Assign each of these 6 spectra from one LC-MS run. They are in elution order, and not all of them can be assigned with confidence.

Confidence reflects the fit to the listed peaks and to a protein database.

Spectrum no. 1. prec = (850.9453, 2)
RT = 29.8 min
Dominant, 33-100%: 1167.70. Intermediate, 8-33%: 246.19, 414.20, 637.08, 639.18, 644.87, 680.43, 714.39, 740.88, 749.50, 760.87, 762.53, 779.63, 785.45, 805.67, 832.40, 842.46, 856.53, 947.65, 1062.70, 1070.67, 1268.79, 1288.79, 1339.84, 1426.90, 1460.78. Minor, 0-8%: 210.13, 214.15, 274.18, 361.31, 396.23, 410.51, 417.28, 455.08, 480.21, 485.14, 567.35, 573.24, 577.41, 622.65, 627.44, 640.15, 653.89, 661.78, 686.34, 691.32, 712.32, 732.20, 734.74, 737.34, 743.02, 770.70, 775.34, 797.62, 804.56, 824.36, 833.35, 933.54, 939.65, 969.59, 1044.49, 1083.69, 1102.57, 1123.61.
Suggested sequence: C(cam)ISATPTLAAGVNTPAR via the M+1 peak
Probability: 99%
Elemental formula: C71H122N22O24S
Intensity explained: 35%
Observed mass: 1699.876 Da (M+1 peak)
Peak assignments: y2 or a2 = 246.19; b2 = 274.18; b3 = 361.31; b4-H2O = 414.20; y7 = 714.39; y16²⁺ = 770.70; y8 = 785.45; y9 = 856.53; y10 = 969.59; y11 = 1070.67; y12 = 1167.70; y13 = 1268.79; y14 = 1339.84; y15 = 1426.90

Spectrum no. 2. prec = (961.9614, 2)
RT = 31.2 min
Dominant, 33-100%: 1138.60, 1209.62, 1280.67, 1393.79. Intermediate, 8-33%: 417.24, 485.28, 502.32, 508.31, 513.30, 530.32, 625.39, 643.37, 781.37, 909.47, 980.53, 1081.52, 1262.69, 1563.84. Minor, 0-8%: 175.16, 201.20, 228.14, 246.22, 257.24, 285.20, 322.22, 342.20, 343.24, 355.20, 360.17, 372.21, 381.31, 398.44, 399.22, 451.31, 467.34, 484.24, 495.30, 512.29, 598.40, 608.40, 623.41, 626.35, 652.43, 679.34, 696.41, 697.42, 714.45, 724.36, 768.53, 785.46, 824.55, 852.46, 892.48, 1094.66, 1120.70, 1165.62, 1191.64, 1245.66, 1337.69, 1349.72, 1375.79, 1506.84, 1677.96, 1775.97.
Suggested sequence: none found
Observed mass: 1921.908 Da

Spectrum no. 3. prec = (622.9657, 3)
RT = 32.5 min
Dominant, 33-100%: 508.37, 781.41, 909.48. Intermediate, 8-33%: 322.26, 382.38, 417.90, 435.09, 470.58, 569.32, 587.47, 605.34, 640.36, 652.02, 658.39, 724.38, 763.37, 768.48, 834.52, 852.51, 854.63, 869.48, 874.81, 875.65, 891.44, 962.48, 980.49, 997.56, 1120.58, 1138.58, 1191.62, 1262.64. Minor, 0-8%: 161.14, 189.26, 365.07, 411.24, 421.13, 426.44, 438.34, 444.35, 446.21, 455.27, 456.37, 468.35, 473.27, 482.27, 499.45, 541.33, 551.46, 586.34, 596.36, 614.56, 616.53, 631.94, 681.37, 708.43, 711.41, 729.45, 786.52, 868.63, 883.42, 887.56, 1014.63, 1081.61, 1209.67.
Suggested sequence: TSN(deam)GLLAAGTAGAGTDGEFR
Probability: 55%
Observed mass: 1865.875 Da
Peak assignments: a2 = 161.14; b2 = 189.26; y2 = 322.26; b10²⁺ = 444.35; y9²⁺ = 455.27; b12-H2O²⁺ = 499.45; y4 or b12²⁺ = 508.37; y11²⁺ = 541.33; b6-H2O = 569.32; b6 = 587.47; y13-H2O²⁺ = 596.36; y13²⁺ or y5-H2O = 605.34; y14-H2O²⁺ = 631.94; b7-H2O = 640.36; b7 = 658.39; b8-H2O = 711.41; y6 = 724.38; b8 = 729.45; y7-H2O = 763.37; b9-H2O = 768.48; y7 = 781.41; b9 = 786.52; y8-H2O = 834.52; y8 = 852.51; b10-H2O = 869.48; y19²⁺ = 883.42; b10 = 887.56; y9-H2O = 891.44; y9 = 909.48; y10-H2O = 962.48; y10 = 980.49; b12-H2O = 997.56; y11 = 1081.61; y12-H2O = 1120.58; y12 = 1138.58; y13-H2O = 1191.62; y13 = 1209.67; y14-H2O = 1262.64

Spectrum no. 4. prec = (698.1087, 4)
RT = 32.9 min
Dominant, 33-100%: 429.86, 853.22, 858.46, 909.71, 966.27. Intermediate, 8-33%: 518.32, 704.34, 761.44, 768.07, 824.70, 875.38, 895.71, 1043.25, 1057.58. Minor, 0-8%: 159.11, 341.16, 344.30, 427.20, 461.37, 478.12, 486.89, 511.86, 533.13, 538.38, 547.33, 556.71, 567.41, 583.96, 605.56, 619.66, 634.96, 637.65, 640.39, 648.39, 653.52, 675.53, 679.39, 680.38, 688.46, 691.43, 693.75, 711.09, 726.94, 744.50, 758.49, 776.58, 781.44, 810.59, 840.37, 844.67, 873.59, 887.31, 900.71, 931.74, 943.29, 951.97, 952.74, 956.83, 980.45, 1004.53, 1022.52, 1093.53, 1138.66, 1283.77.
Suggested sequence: VASERSELGQPEHNLGLLPGWGGTQR via the M+1 peak
Probability: 98%
Elemental formula: C120H190N38O39
Intensity explained: 69%
Observed mass: 2788.406 Da (M+1 peak)
Peak assignments: immonium W = 159.11; y8²⁺ = 429.86; y4 = 461.37; y5 = 518.32; y6 = 704.34; b13²⁺ = 711.09; y7 = 761.44; b14²⁺ = 768.07; b15²⁺ = 824.70; b16²⁺ = 853.22; y8 = 858.46; b17²⁺ = 909.71; b18²⁺ = 966.27; b20²⁺ = 1043.25; b10 = 1057.58; b12 = 1283.77

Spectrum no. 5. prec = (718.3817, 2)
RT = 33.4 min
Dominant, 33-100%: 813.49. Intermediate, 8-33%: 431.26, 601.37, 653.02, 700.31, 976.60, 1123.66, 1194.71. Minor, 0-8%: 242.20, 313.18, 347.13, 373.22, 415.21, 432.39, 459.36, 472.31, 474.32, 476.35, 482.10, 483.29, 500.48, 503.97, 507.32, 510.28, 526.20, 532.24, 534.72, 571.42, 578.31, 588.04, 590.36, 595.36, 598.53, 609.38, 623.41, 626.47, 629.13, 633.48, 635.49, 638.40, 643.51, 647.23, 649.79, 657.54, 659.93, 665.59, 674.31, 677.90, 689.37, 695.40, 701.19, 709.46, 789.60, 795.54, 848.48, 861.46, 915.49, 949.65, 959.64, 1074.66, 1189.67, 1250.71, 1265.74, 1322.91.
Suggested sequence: IGAAFYPDQ(deam)VVVR
Probability: 99%
Elemental formula: C67H102N16O19
Intensity explained: 50%
Observed mass: 1434.749 Da
Peak assignments: b3 = 242.20; b4 = 313.18; y3 = 373.22; y4 = 472.31; a6 = 595.36; y5 = 601.37; b6 = 623.41; y11²⁺ = 633.48; y12-H2O²⁺ = 653.02; parent-H2O²⁺ = 709.46; y7-H2O = 795.54; y7 = 813.49; y8-NH3 = 959.64; y8 = 976.60; y9 = 1123.66; y10 = 1194.71; y11 = 1265.74

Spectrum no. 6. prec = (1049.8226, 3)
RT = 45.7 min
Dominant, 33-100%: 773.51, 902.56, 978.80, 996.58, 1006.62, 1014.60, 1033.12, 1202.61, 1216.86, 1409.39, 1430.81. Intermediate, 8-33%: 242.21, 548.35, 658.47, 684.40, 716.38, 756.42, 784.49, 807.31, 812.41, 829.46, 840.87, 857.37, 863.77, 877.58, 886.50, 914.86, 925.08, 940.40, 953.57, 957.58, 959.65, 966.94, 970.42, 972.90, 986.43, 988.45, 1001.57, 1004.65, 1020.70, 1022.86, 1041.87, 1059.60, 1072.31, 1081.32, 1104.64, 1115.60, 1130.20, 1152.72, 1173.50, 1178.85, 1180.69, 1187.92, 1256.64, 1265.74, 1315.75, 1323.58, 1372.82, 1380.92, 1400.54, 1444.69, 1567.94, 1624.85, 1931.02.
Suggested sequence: GTTAGDDVATVTASFEH(cam)DLSNVEGPAGTTNR
Probability: 40%
Runners-up: GTTAGDDVATVTASFE(cam)HDLSNVEGPAGTTNR - 30%
The fragments leave the site open.
Observed mass: 3146.446 Da
Peak assignments (first sequence): b3-H2O = 242.21; y5 = 548.35; y13²⁺ = 658.47; y7 = 716.38; y8-NH3 = 756.42; y8 = 773.51; y16²⁺ = 877.58; y9 = 902.56; b11 = 988.45; y10 = 1001.57; y11 = 1115.60; y21²⁺ = 1130.20; y22²⁺ = 1180.69; b23²⁺ = 1187.92; y12 = 1202.61; b24²⁺ = 1216.86; y13 = 1315.75; y25²⁺ = 1323.58; y26²⁺ = 1380.92; y27²⁺ = 1409.39; y14 = 1430.81; y28²⁺ = 1444.69; y15 = 1624.85

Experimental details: Conditions of this sample: run type: fraction series; organism: Candidatus Nanohaloarchaeum antarcticus with Halorubrum lacusprofundi (enrichment co-culture); material: cells (whole cell protein extract); extract: SDS-PAGE gel slice, in-gel trypsin digest; fraction: gel slice 175-315 kDa. Digestion of the proteins employed trypsin. Tandem mass spectra were obtained on Orbitrap Fusion Lumos. The fragment scans are low resolution (about ±0.5 m/z).